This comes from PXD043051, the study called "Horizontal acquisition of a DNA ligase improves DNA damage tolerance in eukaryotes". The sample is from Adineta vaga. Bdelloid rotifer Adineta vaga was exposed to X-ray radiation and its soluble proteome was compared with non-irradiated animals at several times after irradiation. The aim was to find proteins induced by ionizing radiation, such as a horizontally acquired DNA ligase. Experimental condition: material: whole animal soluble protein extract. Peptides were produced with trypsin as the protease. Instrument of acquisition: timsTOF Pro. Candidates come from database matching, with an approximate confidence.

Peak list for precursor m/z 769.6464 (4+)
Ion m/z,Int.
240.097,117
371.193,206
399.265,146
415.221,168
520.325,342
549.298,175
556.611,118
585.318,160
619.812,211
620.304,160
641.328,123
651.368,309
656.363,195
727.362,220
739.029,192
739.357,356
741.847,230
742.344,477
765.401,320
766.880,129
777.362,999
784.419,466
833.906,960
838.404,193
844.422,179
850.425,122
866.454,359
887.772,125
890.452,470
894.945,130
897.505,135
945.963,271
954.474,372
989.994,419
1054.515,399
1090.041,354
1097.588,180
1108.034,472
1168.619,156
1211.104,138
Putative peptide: IATLEQQLAEAQLIAEDSDRKYDEVAR
Certainty: very likely
Mods: none; Formula: C131H215N37O48; Calculated monoisotopic mass: 3074.5520 Da; Matched intensity: 59%; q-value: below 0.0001
What each peak is: 777.362 = y13^2; 833.906 = y14^2; 890.452 = y15^2; 784.419 = b7; 989.994 = y17^2; 1054.515 = y18^2; 954.474 = y16^2; 1090.041 = y19^2; 765.401 = p-17^4; 945.963 = y16-17^2; 741.847 = y12^2; 619.812 = y10^2; 371.193 = LEQ internal; 656.363 = b6; 1097.588 = b10; 415.221 = ATLE internal; 1168.619 = b11; 399.265 = b4; 897.505 = b8